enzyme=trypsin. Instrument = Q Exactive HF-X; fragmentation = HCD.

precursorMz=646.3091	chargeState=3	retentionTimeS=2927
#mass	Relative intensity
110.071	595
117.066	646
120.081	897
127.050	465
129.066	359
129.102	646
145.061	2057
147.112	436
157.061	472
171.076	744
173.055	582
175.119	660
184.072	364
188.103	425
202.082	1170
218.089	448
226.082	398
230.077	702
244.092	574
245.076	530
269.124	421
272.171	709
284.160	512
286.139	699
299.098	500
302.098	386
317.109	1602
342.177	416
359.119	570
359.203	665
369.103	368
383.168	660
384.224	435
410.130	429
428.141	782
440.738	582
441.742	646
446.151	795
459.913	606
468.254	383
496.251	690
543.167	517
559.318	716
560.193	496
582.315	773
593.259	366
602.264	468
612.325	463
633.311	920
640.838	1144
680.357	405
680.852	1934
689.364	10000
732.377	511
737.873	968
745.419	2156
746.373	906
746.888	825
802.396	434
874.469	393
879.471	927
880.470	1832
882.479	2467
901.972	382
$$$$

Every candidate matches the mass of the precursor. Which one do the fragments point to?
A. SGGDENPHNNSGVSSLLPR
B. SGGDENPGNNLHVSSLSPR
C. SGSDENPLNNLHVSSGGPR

Option B: SGGDENPGNNLHVSSLSPR.

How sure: very high, 99%
Marked peaks:
175.119: y1
272.171: y2
359.203: y3
559.318: y5
745.419: y7
882.479: y8
441.742: y8^2
612.325: y11^2
640.838: y12^2
689.364: y13^2
145.061: b2
202.082: b3
317.109: b4
446.151: b5
560.193: b6
342.177: y3-NH3
680.357: y13-H2O^2
680.852: y13-NH3^2
737.873: y14-NH3^2
802.396: y15-NH3^2
127.050: b2-H2O
184.072: b3-H2O
299.098: b4-H2O
428.141: b5-H2O
543.167: b6-NH3
117.066: a2
173.055: internal-GD
226.082: internal-EN-H2O
230.077: internal-GGD
244.092: internal-EN
245.076: internal-DE
269.124: internal-NPG
302.098: internal-GDE
359.119: internal-DEN
383.168: internal-NPGN
496.251: internal-PGNNL
633.311: internal-PGNNLH
110.071: imm. H